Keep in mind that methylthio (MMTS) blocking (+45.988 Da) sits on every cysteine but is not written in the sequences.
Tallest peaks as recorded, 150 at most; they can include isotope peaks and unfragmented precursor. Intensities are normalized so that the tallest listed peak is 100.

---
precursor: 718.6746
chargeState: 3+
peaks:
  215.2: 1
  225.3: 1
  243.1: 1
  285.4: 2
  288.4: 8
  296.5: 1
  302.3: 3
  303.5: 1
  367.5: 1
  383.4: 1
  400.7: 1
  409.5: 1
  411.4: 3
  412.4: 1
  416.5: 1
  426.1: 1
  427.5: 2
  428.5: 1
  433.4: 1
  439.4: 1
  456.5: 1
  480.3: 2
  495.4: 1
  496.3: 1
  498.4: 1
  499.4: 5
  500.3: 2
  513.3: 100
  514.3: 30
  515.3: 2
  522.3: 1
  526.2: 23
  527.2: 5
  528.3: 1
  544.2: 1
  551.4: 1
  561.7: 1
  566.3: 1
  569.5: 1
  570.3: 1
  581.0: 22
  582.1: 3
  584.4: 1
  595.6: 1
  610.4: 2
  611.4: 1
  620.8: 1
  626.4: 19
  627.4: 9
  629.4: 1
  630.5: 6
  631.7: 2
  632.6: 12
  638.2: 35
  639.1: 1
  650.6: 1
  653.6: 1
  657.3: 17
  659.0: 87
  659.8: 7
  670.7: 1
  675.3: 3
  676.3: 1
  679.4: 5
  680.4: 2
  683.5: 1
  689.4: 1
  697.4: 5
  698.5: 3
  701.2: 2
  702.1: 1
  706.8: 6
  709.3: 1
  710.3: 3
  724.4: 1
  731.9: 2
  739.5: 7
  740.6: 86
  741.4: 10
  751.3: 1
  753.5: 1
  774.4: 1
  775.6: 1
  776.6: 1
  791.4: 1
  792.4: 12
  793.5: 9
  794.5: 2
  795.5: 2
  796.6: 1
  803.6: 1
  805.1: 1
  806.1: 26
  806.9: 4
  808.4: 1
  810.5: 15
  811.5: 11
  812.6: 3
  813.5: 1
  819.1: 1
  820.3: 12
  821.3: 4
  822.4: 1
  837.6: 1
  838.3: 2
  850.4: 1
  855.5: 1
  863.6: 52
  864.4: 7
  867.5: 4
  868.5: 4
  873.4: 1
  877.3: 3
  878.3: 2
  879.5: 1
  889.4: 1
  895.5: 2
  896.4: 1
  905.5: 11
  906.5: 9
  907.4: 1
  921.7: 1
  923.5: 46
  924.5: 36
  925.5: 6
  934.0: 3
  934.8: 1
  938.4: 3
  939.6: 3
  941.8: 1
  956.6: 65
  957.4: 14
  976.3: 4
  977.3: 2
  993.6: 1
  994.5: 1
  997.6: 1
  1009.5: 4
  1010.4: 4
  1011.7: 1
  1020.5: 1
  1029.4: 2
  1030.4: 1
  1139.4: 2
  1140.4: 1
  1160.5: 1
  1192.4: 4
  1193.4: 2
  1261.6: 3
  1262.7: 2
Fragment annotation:
288.4: y2
499.4: y8++
581.0: y9++
630.5: y10++
659.0: y11++
740.6: y12++
806.1: y13++
863.6: y14++
956.6: y15++
638.2: y15+++
675.3: b5
934.0: b15++
526.2: b4-H2O
657.3: b5-H2O
820.3: b6-H2O
877.3: b7-H2O
810.5: a6
527.2: b4-H2O isotope
676.3: b5 isotope
821.3: b6-H2O isotope
878.3: b7-H2O isotope
Candidate sequences: {"EIWDMYGVYFVNHPDLR": 0.99}
Mods: none
Precursor error: -1.0 ppm
Intensity explained: 48%
Cleavages seen: 9 of 16
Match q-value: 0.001
Taxon: Bemisia tabaci
Precursor neutral mass: 2153.002 Da
Stretches of unproven order: E1-I2, F10-D15, L16-R17

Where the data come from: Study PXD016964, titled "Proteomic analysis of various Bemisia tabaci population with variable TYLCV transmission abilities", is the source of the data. Sample: Bemisia tabaci. Adults ground in liquid nitrogen, TCA-acetone precipitation, urea solubilisation, DTT reduction, MMTS blocking, trypsin digestion, SPE desalting; nanoLC C18 on LTQ Orbitrap Velos, top-10 DDA, triplicate injections with blanks. Sample details: material: whole adult insects; medium: cotton seedlings. For digestion, trypsin was used. Run on LTQ Orbitrap Velos. Expect fragment mass errors of up to 0.5 m/z.